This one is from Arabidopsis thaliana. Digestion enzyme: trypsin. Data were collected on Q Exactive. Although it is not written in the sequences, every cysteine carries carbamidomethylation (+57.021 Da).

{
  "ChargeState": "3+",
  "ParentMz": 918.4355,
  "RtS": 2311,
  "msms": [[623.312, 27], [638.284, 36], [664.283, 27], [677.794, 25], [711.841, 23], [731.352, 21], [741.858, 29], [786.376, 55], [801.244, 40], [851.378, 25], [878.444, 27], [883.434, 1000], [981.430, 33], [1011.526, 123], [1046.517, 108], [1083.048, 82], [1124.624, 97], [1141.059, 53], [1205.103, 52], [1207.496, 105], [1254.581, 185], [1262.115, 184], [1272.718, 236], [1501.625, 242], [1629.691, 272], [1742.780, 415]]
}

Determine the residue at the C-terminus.
The residue is arginine (R).

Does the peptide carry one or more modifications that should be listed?
No modification to report.

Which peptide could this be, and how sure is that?
  TEDQDAFERDFFQLKPYYVDAR 0.99

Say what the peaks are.
mz,ion
883.434,y7+
1742.780,b14+
1629.691,b13+
1501.625,b12+
1254.581,b20++
1262.115,y20++
1011.526,y8+
1207.496,b10+
1124.624,y9+
1083.048,y17++
786.376,y6+
638.284,int PYYVD
623.312,y5+
677.794,b11++